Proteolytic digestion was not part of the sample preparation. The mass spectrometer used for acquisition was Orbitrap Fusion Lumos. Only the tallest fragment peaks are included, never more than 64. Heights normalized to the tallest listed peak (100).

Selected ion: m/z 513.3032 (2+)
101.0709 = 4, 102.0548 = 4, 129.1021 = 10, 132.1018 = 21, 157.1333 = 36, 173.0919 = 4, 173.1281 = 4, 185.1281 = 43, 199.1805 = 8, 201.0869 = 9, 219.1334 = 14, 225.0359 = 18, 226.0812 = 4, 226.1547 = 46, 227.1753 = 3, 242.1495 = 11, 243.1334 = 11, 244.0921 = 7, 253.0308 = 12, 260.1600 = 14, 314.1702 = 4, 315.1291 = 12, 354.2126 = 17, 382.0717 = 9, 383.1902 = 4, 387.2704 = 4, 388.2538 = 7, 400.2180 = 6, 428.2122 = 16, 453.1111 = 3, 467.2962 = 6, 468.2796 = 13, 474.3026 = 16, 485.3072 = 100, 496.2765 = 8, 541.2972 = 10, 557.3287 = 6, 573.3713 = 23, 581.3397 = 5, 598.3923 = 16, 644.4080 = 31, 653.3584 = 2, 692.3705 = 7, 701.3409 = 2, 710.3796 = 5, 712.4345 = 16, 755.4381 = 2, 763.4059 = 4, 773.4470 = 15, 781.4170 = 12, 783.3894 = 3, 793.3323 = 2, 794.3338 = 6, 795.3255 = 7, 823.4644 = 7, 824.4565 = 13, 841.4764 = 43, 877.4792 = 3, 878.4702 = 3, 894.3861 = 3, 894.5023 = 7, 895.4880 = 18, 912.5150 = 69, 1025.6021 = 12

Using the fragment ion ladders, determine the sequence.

The precursor sits at m/z 513.3032 with charge 2+, so the neutral mass is 1024.592 Da.

y ions, from the C-terminus, starting at water plus a proton (19.018):
y1 132.1018: +113.0840 = L/I
y2 260.1600: +128.0582 = Q
y3 388.2538: +128.0938 = K
y4 485.3072: +97.0534 = P
y5 598.3923: +113.0851 = L/I
y6 712.4345: +114.0422 = N
y7 841.4764: +129.0419 = E
y8 912.5150: +71.0386 = A
The whole peptide (MH+) lies 113.08 above the last y ion, matching L/I

In the b series, reading runs from the N-terminus and begins at a proton (1.007):
b2 185.1281: +184.1208 = perhaps A + L/I (order unknown)
b3 314.1702: +129.0421 = E
b4 428.2122: +114.0420 = N
b5 541.2972: +113.0850 = L/I
b 894.5023: +353.2051 = an unread stretch
What is left from the last b ion to MH+ less water: 113.09 = L/I

IAENLPKQL matches; calculated mass 1024.592 Da. Caveat: nothing in these steps tells L from I.

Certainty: confident, 99%
Peaks accounted for:
  485.3072 y4
  912.5150 y8
  226.1547 int. PK
  185.1281 b2
  841.4764 y7
  157.1333 a2
  132.1018 y1
  895.4880 y8-NH3
  354.2126 int. PKQ
  712.4345 y6
  598.3923 y5
  428.2122 b4
  260.1600 y2
  468.2796 y4-NH3
  824.4565 y7-NH3
  315.1291 int. AEN
  1025.6021 precursor
  243.1334 y2-NH3
  242.1495 y2-H2O
  541.2972 b5
  201.0869 int. AE
  823.4644 y7-H2O
  244.0921 int. EN
  894.5023 b8
  388.2538 y3
  400.2180 a4
  467.2962 y4-H2O
  102.0548 Imm-E
  314.1702 b3
  101.0709 Imm-Q
  173.0919 int. AE-CO
  226.0812 int. EN-H2O
  877.4792 b8-NH3